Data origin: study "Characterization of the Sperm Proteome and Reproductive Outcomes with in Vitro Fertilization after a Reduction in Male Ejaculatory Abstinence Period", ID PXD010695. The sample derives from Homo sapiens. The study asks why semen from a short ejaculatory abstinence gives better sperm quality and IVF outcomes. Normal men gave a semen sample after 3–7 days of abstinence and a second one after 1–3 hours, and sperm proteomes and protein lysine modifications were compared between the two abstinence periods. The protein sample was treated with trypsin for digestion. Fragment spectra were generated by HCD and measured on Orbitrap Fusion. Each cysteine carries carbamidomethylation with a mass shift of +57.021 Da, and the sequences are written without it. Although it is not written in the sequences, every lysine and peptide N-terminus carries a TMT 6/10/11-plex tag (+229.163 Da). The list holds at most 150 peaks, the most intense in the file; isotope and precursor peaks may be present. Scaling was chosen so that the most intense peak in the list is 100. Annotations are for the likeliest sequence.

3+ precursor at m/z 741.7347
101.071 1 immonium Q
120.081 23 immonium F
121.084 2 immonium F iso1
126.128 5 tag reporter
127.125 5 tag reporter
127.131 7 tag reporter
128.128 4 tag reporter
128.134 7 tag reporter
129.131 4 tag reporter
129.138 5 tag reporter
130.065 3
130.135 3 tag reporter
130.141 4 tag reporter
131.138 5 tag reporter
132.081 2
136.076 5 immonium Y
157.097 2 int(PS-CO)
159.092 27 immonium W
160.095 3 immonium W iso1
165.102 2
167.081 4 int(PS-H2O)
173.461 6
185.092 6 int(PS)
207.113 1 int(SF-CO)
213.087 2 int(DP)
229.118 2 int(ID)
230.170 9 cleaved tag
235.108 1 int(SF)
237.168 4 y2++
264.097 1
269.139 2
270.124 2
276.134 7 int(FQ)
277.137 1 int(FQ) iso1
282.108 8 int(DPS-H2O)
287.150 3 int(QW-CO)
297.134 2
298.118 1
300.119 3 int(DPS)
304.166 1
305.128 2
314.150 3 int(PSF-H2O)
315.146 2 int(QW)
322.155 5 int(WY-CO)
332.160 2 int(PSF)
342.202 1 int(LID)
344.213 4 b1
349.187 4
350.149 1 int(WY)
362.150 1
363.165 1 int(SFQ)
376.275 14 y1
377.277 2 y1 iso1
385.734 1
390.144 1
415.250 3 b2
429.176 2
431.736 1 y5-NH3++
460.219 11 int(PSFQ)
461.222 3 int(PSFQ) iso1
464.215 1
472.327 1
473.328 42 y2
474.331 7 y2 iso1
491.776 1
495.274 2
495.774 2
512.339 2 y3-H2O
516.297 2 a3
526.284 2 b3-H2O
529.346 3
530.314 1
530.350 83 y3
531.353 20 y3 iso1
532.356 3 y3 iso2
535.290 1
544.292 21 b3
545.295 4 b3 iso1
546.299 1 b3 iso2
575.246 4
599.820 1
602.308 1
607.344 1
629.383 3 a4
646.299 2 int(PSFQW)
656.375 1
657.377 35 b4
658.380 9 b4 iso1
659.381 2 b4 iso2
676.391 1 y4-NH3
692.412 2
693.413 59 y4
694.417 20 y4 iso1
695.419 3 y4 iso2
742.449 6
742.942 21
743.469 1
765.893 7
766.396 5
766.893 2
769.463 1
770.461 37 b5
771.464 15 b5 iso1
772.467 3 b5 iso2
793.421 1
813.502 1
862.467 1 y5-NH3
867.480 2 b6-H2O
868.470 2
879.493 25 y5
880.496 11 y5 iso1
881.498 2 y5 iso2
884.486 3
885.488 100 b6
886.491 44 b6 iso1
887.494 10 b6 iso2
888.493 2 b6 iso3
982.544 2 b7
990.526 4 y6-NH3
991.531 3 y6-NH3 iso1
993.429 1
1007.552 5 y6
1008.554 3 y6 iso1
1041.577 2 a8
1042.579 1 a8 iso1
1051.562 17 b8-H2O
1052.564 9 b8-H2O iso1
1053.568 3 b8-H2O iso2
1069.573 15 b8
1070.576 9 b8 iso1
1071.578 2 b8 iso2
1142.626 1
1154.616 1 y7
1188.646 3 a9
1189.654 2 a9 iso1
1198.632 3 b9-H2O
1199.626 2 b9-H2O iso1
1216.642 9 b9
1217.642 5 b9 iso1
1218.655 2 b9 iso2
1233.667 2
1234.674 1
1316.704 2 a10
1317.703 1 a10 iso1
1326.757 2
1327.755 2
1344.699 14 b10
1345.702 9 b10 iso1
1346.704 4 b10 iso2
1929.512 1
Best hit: NAELIDPSFQWYGPK [99%]
Mods: only the fixed ones | Taxon: Homo sapiens